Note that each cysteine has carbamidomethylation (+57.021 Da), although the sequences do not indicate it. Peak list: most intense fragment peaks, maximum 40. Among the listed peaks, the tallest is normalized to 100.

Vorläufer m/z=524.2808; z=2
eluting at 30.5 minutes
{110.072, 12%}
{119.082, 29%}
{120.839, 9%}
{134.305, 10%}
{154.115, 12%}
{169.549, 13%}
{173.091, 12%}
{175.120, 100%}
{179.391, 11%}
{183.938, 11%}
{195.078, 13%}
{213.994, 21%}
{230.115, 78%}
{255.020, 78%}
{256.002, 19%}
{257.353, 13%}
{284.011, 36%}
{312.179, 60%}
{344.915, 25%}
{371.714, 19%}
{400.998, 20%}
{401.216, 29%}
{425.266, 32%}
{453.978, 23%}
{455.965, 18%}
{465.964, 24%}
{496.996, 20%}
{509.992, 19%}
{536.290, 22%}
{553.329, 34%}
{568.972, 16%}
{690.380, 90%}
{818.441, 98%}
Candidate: TQQHQIHR, very high
Chemical formula: C43H70N18O13
Mass error: +9.6 ppm
Intensity explained: 54%
Bond coverage: 6 of 7
Source protein: Nuclear receptor coactivator 5 (NCOA5, Q9HCD5)
Measured neutral mass: 1046.547 Da
Order not fixed by the main ion series: T1-Q2
Assignments:
{110.072, 12%} <immonium H>
{119.082, 29%} <unknown>
{120.839, 9%} <unknown>
{134.305, 10%} <unknown>
{154.115, 12%} <unknown>
{169.549, 13%} <unknown>
{173.091, 12%} <unknown>
{175.120, 100%} <y1>
{179.391, 11%} <unknown>
{183.938, 11%} <unknown>
{195.078, 13%} <unknown>
{213.994, 21%} <unknown>
{230.115, 78%} <b2>
{255.020, 78%} <unknown>
{256.002, 19%} <unknown>
{257.353, 13%} <unknown>
{284.011, 36%} <unknown>
{312.179, 60%} <y2>
{344.915, 25%} <unknown>
{371.714, 19%} <unknown>
{400.998, 20%} <unknown>
{401.216, 29%} <y6-NH3²⁺>
{425.266, 32%} <y3>
{453.978, 23%} <unknown>
{455.965, 18%} <unknown>
{465.964, 24%} <unknown>
{496.996, 20%} <unknown>
{509.992, 19%} <unknown>
{536.290, 22%} <y4-NH3>
{553.329, 34%} <y4>
{568.972, 16%} <unknown>
{690.380, 90%} <y5>
{818.441, 98%} <y6>

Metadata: Origin (species): Homo sapiens. Fragmentation by HCD.